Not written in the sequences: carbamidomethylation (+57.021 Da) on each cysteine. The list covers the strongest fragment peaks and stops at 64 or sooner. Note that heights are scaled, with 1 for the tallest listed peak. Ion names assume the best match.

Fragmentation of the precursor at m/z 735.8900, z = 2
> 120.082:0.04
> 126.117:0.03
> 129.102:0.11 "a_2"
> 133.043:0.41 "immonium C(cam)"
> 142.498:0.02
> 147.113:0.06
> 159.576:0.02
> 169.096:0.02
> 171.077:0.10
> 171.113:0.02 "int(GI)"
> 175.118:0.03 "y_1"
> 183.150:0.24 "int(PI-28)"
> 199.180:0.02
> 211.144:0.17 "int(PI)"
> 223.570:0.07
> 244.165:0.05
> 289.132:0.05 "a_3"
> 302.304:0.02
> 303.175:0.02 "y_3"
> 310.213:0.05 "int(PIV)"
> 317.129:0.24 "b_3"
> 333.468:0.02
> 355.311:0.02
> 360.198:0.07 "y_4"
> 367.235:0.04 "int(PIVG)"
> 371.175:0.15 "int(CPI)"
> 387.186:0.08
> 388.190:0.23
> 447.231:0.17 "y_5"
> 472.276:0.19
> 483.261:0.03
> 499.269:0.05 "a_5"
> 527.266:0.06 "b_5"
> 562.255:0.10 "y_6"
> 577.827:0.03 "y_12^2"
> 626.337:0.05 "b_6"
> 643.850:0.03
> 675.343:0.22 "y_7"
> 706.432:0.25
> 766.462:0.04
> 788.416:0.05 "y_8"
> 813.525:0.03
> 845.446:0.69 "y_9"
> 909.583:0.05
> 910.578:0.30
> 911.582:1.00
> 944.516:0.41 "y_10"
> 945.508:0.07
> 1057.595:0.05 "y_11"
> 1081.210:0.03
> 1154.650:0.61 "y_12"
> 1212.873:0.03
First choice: VGCPIVGIIDSGGAR
Est. probability: 99%
Other candidates: nothing close
Elemental formula: C62H107N19O20S | Precursor error: -0.4 ppm | Intensity explained: 59% | Backbone bonds with an ion: 11 of 14 | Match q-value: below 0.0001 | From protein: Acetyl-CoA/ propionyl-CoA carboxylase, carboxyltransferase subunit (accB, A0A060HG54) | Protein positions: 117-131

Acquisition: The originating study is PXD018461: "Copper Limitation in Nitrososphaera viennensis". The biological source of the sample is Nitrososphaera viennensis EN76. Sample details: strain: EN76; material: cells; treatment: copper limitation (TETA chelator); time: 13 days; extract: TRIzol protein extract. The digest was prepared with trypsin. The mass spectrometer used for acquisition was Q Exactive Plus. Processing: isotope clusters collapsed and converted to charge 1; other peaks left as measured.